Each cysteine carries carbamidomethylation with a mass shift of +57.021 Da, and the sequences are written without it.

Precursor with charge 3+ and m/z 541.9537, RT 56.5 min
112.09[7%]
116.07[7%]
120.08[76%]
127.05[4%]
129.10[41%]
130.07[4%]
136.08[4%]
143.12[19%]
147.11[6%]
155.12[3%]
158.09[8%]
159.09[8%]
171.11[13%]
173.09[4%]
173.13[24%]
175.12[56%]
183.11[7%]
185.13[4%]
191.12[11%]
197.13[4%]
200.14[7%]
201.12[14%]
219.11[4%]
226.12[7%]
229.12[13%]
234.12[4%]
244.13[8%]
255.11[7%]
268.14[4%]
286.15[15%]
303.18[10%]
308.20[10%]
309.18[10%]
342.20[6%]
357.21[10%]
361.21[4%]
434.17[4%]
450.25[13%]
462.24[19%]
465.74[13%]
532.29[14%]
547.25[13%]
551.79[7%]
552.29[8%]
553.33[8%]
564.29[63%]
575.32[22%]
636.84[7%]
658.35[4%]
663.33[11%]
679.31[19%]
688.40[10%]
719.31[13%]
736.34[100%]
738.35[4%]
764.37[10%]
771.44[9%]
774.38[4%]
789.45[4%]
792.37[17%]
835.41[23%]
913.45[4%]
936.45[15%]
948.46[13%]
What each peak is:
y(1) +R	175.12
y(2) +Q	303.18
y(3) +F	450.25
y(4) +N	564.29
y(5) +D	679.31
y(6) +G	736.34
y(7) +V	835.41
y(8) +T	936.45
b(2) +FA	219.11
b(4) +KD	462.24
b(5) +I	575.32
b(6) +L	688.40
b(7) +T	789.45
y(1)-NH3	158.09
y(2)-NH3	286.15
y(6)-NH3	719.31
b(7)-H2O	771.44
a(2)	191.12
TV-CO internal	173.13
TV-H2O internal	183.11
AK internal	200.14
TV internal	201.12
DI internal	229.12
KD internal	244.13
KDI internal	357.21
GDNF internal	434.17
immonium R-NH3	112.09
immonium F	120.08
Call: FAKDILTVGDNFQR
Assignment confidence: near certain
Modified residues: none
Calculated monoisotopic mass: 1622.8417 Da
Error: -1.5 ppm
Intensity explained: 65%
Observed mass: 1622.839 Da

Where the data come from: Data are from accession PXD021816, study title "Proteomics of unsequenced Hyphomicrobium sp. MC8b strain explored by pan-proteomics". Sample: Hyphomicrobium sp. MC8b. Experimental condition: strain: MC8b; material: cells; medium: mineral minimal medium; time: exponential phase; genome: PRJEB40967. The digest was prepared with trypsin. The instrument used was Q Exactive HF.